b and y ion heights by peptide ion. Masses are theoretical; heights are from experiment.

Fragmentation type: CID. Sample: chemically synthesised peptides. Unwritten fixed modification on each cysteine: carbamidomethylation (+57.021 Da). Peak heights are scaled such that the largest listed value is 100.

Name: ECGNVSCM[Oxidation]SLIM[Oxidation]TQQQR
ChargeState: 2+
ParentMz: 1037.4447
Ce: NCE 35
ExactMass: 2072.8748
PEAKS
(807.276,100) b7
(807.376,100) y13^2
(807.378,100) y6
(920.462,62) y7
(1514.676,59) y12
(660.342,44) y5
(1267.512,39) b11
(1267.613,39) y10
(1515.595,36) b13
(1120.578,32) y9
(1427.644,26) y11
(431.236,18) y3
(559.295,14) y4
(1154.427,13) b10
(892.908,12) y15^2
(1414.547,8) b12
(560.213,8) b5
(954.311,5) b8
(972.923,5) y16^2
(1613.744,5) y13
(1643.653,5) b14
(757.842,4) y12^2
(647.245,4) b6
(303.178,3) y2
(461.145,2) b4
(1771.712,2) b15
(1899.770,2) b16
(714.326,2) y11^2
(634.310,2) y10^2
(864.397,1) y14^2
(1727.787,1) y14
(517.277,1) y8^2
(1041.343,1) b9
(1784.809,1) y15

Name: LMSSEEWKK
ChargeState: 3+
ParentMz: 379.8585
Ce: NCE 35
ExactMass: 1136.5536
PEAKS
(447.222,100) y7^2
(512.742,48) y8^2
(245.132,8) b2
(360.190,4) y5^2
(231.147,2) y3^2
(403.706,2) y6^2
(295.668,1) y4^2
(461.287,1) y3
(147.113,1) y1
(590.330,1) y4
(419.196,1) b4
(719.372,1) y5
(332.164,1) b3
(677.281,1) b6
(275.208,1) y2
(806.404,1) y6
(548.238,1) b5
(893.436,1) y7

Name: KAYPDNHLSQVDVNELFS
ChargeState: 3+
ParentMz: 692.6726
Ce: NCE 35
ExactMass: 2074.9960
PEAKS
(912.450,100) b16^2
(855.908,28) b15^2
(609.288,25) y5
(985.984,8) b17^2
(627.317,6) b11^2
(734.365,5) b13^2
(253.118,3) y2
(974.458,3) y17^2
(791.386,2) b14^2
(922.452,1) y8
(577.783,1) b10^2
(575.282,1) b5
(823.383,1) y7
(470.238,1) b8^2
(413.696,1) b7^2
(495.245,1) y4
(363.203,1) b3
(513.754,1) b9^2
(938.939,1) y16^2
(826.384,1) b7
(366.202,1) y3
(751.368,1) y13^2
(939.468,1) b8
(345.166,1) b6^2
(1026.500,1) b9
(460.255,1) b4
(708.356,1) y6
(1137.542,1) y10
(1050.510,1) y9
(288.145,1) b5^2
(1154.559,1) b10
(1501.728,1) y13
(1467.723,1) b13
(1253.627,1) b11
(1581.766,1) b14
(1368.654,1) b12
(1387.685,1) y12
(1250.626,1) y11
(1616.755,1) y14
(200.139,1) b2

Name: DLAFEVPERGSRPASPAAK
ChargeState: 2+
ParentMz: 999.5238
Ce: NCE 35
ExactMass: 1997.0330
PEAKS
(942.010,100) y18^2
(711.894,27) y14^2
(926.471,21) b18^2
(885.468,8) y17^2
(641.362,7) y7
(1357.686,5) b12
(772.388,4) b7
(679.347,4) b12^2
(549.312,4) y11^2
(1097.617,4) y11
(890.952,4) b17^2
(884.495,3) y9
(1057.531,3) b9
(849.950,3) y16^2
(675.335,3) b6
(797.463,3) y8
(662.360,3) y13^2
(855.434,3) b16^2
(386.240,3) y4
(806.908,2) b15^2
(1323.713,2) y13
(901.430,2) b8
(763.392,2) b14^2
(1114.553,2) b10
(776.416,2) y15^2
(576.266,2) b5
(1201.585,2) b11
(544.309,1) y6
(473.272,1) y5
(1525.776,1) b14
(300.155,1) b3
(529.269,1) b9^2
(447.224,1) b4
(1226.660,1) y12
(601.296,1) b11^2
(1454.739,1) b13
(1422.781,1) y14
(1709.861,1) b16
(471.262,1) y10^2
(1612.808,1) b15
(1851.935,1) b18
(1780.898,1) b17
(289.187,1) y3

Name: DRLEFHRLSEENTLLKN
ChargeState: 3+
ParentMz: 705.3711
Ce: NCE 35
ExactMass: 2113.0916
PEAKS
(927.479,100) b15^2
(870.937,51) b14^2
(661.330,21) b5
(814.395,16) b13^2
(991.526,8) b16^2
(642.328,7) b10^2
(763.871,5) b12^2
(800.926,4) y13^2
(514.262,3) b4
(261.156,3) y2
(534.291,2) b8^2
(658.862,2) y11^2
(374.240,2) y3
(244.166,2) y4^2
(831.457,2) y7
(477.749,2) b7^2
(921.989,1) y15^2
(487.324,1) y4
(588.372,1) y5
(727.392,1) y12^2
(577.807,1) b9^2
(865.447,1) y14^2
(960.500,1) y8
(798.389,1) b6
(272.135,1) b2
(954.490,1) b7
(1067.574,1) b8
(1047.532,1) y9
(524.269,1) y9^2
(385.219,1) b3
(1160.616,1) y10
(331.169,1) b5^2
(706.849,1) b11^2
(1154.607,1) b9
(416.232,1) y7^2
(1283.649,1) b10
(1316.717,1) y11

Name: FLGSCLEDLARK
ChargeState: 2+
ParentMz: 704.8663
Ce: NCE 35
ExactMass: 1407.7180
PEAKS
(574.790,100) y10^2
(1148.573,48) y10
(487.335,42) y4
(631.332,34) y11^2
(631.814,34) b11^2
(731.405,27) y6
(602.362,25) y5
(922.398,22) b8
(844.489,22) y7
(1004.519,20) y8
(678.328,19) b6
(546.279,12) y9^2
(1262.620,9) b11
(261.160,8) b2
(374.251,8) y3
(1091.551,6) y9
(807.371,6) b7
(303.214,5) y2
(502.763,5) y8^2
(318.181,3) b3
(565.244,3) b5
(1106.519,2) b10
(1035.482,2) b9
(405.213,2) b4
(1261.657,1) y11
(366.206,1) y6^2

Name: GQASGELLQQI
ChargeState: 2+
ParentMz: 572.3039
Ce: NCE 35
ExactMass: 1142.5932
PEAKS
(614.387,100) y5
(530.221,90) b6
(756.389,87) b8
(884.447,68) b9
(501.303,60) y4
(388.219,57) y3
(643.305,52) b7
(1012.506,40) b10
(260.160,30) y2
(800.451,20) y7
(887.483,19) y8
(257.124,16) b3
(344.156,11) b4
(743.430,5) y6
(401.178,4) b5
(186.087,3) b2
(958.520,3) y9

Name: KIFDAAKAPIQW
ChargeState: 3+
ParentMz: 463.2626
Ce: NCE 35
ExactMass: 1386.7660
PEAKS
(592.345,100) b11^2
(205.097,22) y1
(528.316,15) b10^2
(646.356,9) b6
(333.156,2) y2
(387.729,2) b7^2
(614.330,2) y5
(575.319,2) b5
(423.248,1) b8^2
(442.753,1) y8^2
(504.282,1) b4
(471.774,1) b9^2
(323.682,1) b6^2
(543.293,1) y4
(288.163,1) b5^2
(1055.625,1) b10
(389.255,1) b3
(446.240,1) y3
(630.343,1) y11^2
(742.425,1) y6
(371.716,1) y6^2
(407.235,1) y7^2
(242.186,1) b2
(774.451,1) b7
(942.541,1) b9
(573.801,1) y10^2
(845.488,1) b8
(813.462,1) y7
(252.644,1) b4^2
(195.131,1) b3^2

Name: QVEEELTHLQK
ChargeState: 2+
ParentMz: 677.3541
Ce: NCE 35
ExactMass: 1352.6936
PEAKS
(1126.574,100) y9
(626.362,89) y5
(525.314,69) y4
(1079.537,66) b9
(997.531,60) y8
(739.446,56) y6
(388.255,44) y3
(604.301,43) b10^2
(868.489,43) y7
(1207.595,36) b10
(563.791,34) y9^2
(613.325,31) y10^2
(499.269,26) y8^2
(966.453,23) b8
(275.171,20) y2
(228.134,16) b2
(615.262,14) b5
(728.346,14) b6
(829.394,13) b7
(357.177,12) b3
(370.227,9) y6^2
(540.272,9) b9^2
(486.219,8) b4
(434.748,5) y7^2
(1225.642,4) y10
(483.730,1) b8^2

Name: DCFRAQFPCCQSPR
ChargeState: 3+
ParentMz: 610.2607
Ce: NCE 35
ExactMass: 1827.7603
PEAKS
(452.692,100) y7^2
(904.376,49) y7
(463.203,41) b7^2
(777.359,40) y12^2
(925.398,40) b7
(778.330,35) b6
(526.226,28) y8^2
(779.305,14) b12^2
(807.324,12) y6
(389.669,9) b6^2
(647.293,8) y5
(703.824,8) y11^2
(359.204,6) y3
(511.729,6) b8^2
(276.065,6) b2
(579.234,6) b4
(487.262,5) y4
(735.789,5) b11^2
(591.745,4) b9^2
(671.760,4) b10^2
(1051.445,3) y8
(590.255,3) y9^2
(272.172,2) y2
(650.271,2) b5
(625.774,2) y10^2
(404.165,2) y6^2
(423.133,2) b3
(324.150,1) y5^2
(175.119,1) y1
(290.121,1) b4^2
(1182.482,1) b9
(325.639,1) b5^2
(244.135,1) y4^2
(857.374,1) y13^2
(1022.451,1) b8
(1342.513,1) b10

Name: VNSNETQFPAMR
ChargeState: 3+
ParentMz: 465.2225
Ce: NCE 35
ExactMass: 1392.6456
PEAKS
(474.249,100) y4
(237.628,44) y4^2
(621.318,18) y5
(214.119,11) b2
(311.163,11) y5^2
(377.197,7) y3
(544.236,4) b5
(490.237,4) y8^2
(175.119,4) y1
(306.159,4) y2
(415.194,4) b4
(375.192,3) y6^2
(590.774,3) y10^2
(773.342,3) b7
(647.796,3) y11^2
(301.151,3) b3
(547.258,2) y9^2
(749.376,2) y6
(920.411,1) b8
(189.102,1) y3^2
(425.716,1) y7^2

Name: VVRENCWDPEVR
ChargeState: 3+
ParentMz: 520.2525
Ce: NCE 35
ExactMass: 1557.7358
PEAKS
(500.283,100) y4
(615.310,55) y5
(472.724,27) b7^2
(530.237,27) b8^2
(250.645,27) y4^2
(680.807,26) y10^2
(758.361,19) b6
(801.389,15) y6
(484.288,13) b4
(379.684,10) b6^2
(308.158,10) y5^2
(1059.468,9) b8
(274.187,8) y2
(598.331,7) b5
(481.213,6) y7^2
(643.285,6) b10^2
(401.198,6) y6^2
(355.245,5) b3
(403.230,5) y3
(199.144,4) b2
(944.441,3) b7
(730.341,3) y11^2
(692.819,2) b11^2
(175.119,1) y1
(299.669,1) b5^2
(961.420,1) y7
(578.764,1) b9^2
(538.235,1) y8^2
(602.756,1) y9^2
(178.126,1) b3^2
(202.119,1) y3^2
(1285.563,1) b10

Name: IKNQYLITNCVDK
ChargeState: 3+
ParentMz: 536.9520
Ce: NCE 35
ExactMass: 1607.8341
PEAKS
(736.329,100) y6
(849.413,46) y7
(760.435,37) b6
(437.263,32) b7^2
(635.282,32) y5
(380.721,28) b6^2
(368.668,27) y6^2
(425.210,21) y7^2
(731.872,19) b12^2
(261.123,19) y4^2
(873.519,13) b7
(487.787,12) b8^2
(647.351,12) b5
(521.239,12) y4
(674.358,8) b11^2
(481.752,7) y8^2
(748.382,7) y12^2
(262.140,6) y2
(684.335,6) y11^2
(324.179,5) b5^2
(962.498,4) y8
(624.824,4) b10^2
(361.208,4) y3
(242.186,3) b2
(484.288,3) b4
(318.145,3) y5^2
(356.229,2) b3
(563.284,2) y9^2
(974.567,2) b8
(544.809,2) b9^2
(627.313,1) y10^2
(181.108,1) y3^2
(1125.561,1) y9
(1088.610,1) b9
(147.113,1) y1

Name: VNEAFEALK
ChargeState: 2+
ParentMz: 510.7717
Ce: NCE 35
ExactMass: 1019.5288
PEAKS
(807.425,100) y7
(607.345,73) y5
(678.382,62) y6
(214.119,30) b2
(343.161,22) b3
(921.468,21) y8
(460.277,19) y4
(461.237,19) y8^2
(414.198,11) b4
(331.234,8) y3
(874.430,8) b8
(260.197,4) y2
(561.267,4) b5
(761.346,3) b7
(690.309,3) b6
(147.113,2) y1
(404.216,1) y7^2
(304.176,1) y5^2
(339.695,1) y6^2
(230.642,1) y4^2